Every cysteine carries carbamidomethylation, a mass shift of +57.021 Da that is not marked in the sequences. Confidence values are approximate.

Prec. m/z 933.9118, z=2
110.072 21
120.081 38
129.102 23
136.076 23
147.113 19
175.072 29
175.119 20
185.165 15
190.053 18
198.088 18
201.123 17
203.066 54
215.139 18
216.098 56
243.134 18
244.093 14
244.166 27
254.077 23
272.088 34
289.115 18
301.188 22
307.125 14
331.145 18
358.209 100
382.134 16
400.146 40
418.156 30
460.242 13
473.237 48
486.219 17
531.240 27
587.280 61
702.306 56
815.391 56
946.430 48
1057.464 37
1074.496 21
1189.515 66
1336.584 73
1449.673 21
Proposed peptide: DSSQLFDQMLDNN[+0.9840]GGPK
Estimated probability: 0.98
Molecular formula: C77H119N21O31S
Precursor error: -0.6 ppm
Share of listed intensity explained: 79%
Backbone bonds with an ion: 14 of 16
Observed mass: 1865.809 Da
Residues whose order the peaks leave open: D1-S2, S3-Q4
Annotation:
- immonium F, 120.081
- y1-H2O, 129.102
- y1, 147.113
- a2, 175.072
- internal-SQ-H2O, 198.088
- b2, 203.066
- internal-SQ, 216.098
- internal-DQ, 244.093
- y2, 244.166
- b3-H2O, 272.088
- y3, 301.188
- y4, 358.209
- b4-H2O, 400.146
- b4, 418.156
- y5, 473.237
- b5, 531.240
- y6, 587.280
- y7, 702.306
- y8, 815.391
- y9, 946.430
- y10-NH3, 1057.464
- y10, 1074.496
- y11, 1189.515
- y12, 1336.584
- y13, 1449.673

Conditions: The study covers Spodoptera frugiperda and Trichoplusia ni. Experimental condition: strain: Sf21; material: cells; extract: tryptic peptides, high pH reversed-phase prefractionated; method: MaxQuant Andromeda peak list, HCD FTMS. Peptides were generated by digestion with trypsin. The software merged each recognised isotope cluster into one peak at charge 1.